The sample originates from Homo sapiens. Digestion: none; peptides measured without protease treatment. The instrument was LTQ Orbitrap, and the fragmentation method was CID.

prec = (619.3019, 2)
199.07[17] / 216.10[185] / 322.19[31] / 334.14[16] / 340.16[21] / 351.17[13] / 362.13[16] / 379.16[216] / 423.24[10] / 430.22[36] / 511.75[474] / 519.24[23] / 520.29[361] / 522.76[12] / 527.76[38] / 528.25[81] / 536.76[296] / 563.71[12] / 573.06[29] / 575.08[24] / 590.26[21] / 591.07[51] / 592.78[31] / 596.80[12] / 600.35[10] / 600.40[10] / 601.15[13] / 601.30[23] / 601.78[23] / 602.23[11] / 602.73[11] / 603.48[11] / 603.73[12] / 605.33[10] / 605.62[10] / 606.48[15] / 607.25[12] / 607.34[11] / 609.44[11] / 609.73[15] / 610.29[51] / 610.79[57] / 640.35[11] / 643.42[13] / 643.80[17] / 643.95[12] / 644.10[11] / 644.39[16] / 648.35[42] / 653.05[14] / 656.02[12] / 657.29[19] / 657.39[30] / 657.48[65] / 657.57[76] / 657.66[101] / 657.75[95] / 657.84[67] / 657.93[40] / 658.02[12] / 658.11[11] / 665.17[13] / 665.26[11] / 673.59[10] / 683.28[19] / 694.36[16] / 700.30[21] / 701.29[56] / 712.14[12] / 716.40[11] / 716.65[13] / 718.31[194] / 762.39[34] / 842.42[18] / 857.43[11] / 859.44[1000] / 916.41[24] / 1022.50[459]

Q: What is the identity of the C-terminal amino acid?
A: Phenylalanine [F].

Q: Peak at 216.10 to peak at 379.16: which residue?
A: Gap of 163.06 observed, consistent with residue mass 163.06 for tyrosine (Y).

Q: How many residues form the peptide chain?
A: The peptide has 10 residues.

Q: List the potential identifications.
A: SQYPNQPTRF
Assignment confidence: very high

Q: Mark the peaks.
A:
b2-NH3: 199.07
b2: 216.10
y2: 322.19
internal PNQ: 340.16
a3: 351.17
b3-NH3: 362.13
b3: 379.16
y3: 423.24
y7²⁺: 430.22
y8²⁺: 511.75
y4: 520.29
b9-H2O²⁺: 527.76
b9-NH3²⁺: 528.25
b9²⁺: 536.76
b5: 590.26
p-H2O²⁺: 610.29
p-NH3²⁺: 610.79
y5: 648.35
internal PNQPTR: 694.36
b6-H2O: 700.30
b6-NH3: 701.29
b6: 718.31
y6: 762.39
y7-NH3: 842.42
y7: 859.44
b8: 916.41
y8: 1022.50

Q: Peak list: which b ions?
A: b2, b3, b5, b6, b8 and b9.

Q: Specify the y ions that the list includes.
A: y2, y3, y4, y5, y6, y7 and y8.

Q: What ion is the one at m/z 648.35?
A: Ion y5 is the peak at m/z 648.35: the last 5 residues (QPTRF), charge 1+.